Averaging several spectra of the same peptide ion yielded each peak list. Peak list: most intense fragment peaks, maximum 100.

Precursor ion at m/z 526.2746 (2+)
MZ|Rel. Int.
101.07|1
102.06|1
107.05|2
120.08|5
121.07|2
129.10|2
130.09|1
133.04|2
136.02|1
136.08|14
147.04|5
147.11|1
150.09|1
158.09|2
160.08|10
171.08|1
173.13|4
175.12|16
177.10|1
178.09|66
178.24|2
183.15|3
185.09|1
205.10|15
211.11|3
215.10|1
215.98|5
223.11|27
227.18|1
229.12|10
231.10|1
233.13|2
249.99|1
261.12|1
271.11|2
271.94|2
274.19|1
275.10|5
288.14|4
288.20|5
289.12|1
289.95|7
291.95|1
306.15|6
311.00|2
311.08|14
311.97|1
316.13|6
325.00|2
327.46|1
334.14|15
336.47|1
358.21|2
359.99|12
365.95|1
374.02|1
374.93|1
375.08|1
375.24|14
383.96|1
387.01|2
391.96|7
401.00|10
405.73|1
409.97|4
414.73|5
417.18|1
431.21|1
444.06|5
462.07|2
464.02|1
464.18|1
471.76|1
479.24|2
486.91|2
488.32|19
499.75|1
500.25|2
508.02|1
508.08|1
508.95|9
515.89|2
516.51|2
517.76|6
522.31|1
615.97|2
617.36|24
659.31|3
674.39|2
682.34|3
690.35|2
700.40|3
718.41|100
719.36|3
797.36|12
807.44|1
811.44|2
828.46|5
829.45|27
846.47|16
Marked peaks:
101.07 immonium Q
102.06 immonium E
136.08 immonium Y
158.09 y1-17
175.12 y1
178.09 a1
231.10 int(TE)
288.20 y2
306.15 a2
316.13 b2-18
334.14 b2
358.21 y3-17
375.24 y3
414.73 y7-18^2
417.18 b3-18
431.21 int(TELS)
488.32 y4
517.76 precursor-17^2
617.36 y5
700.40 y6-18
718.41 y6
828.46 y7-18
829.45 y7-17
846.47 y7
Leading candidate: (ac)-YQTELSLR [99%]
Formula: C46H74N12O16
Monoisotopic mass: 1050.5346 Da
Backbone bonds with an ion: 7 of 7
Source protein: Keratin, type I cuticular Ha1 (KRT31, Q15323)
Position in protein: 145-152
Species: Homo sapiens

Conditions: The biological material was derived from Homo sapiens. Which fragmentation method? HCD.